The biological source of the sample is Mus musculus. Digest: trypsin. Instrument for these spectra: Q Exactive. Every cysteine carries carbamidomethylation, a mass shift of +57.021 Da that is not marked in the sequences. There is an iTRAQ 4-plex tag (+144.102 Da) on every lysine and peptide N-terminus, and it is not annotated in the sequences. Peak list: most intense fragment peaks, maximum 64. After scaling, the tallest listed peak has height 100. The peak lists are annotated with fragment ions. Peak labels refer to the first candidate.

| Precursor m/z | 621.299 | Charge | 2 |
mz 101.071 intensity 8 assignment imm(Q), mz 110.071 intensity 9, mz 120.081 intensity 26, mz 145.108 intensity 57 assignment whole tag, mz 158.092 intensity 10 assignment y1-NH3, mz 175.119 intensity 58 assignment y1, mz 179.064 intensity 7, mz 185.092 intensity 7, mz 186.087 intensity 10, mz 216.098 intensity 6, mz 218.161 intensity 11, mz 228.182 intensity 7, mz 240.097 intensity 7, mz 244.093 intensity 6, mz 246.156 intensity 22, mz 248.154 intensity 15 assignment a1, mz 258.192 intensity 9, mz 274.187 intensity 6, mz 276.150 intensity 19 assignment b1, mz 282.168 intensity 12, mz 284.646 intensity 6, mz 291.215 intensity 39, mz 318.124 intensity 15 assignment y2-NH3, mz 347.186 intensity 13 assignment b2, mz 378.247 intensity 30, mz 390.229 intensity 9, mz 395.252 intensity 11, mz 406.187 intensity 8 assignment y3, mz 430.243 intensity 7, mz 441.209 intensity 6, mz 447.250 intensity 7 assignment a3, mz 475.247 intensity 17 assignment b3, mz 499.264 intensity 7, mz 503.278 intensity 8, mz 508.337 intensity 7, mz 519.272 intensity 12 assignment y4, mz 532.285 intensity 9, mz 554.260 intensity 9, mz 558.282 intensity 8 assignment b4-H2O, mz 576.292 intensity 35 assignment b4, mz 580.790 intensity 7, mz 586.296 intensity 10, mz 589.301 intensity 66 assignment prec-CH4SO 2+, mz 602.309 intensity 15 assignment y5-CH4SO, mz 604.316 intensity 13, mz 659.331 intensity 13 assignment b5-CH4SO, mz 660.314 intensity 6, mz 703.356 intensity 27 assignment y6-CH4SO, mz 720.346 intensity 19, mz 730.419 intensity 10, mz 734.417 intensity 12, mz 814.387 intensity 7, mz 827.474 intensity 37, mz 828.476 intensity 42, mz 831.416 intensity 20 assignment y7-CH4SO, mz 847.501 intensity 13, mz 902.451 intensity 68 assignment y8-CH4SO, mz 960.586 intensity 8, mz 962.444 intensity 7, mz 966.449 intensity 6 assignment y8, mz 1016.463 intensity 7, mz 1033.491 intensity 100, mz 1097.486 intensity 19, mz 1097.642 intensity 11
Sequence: MAQTM[Oxidation]LACR (very high, 99%)
Theoretical neutral mass: 1240.5848 Da
Bonds covered: 7 of 8
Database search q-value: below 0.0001
Taxon: Mus musculus
Residues whose order the peaks leave open: A7-C8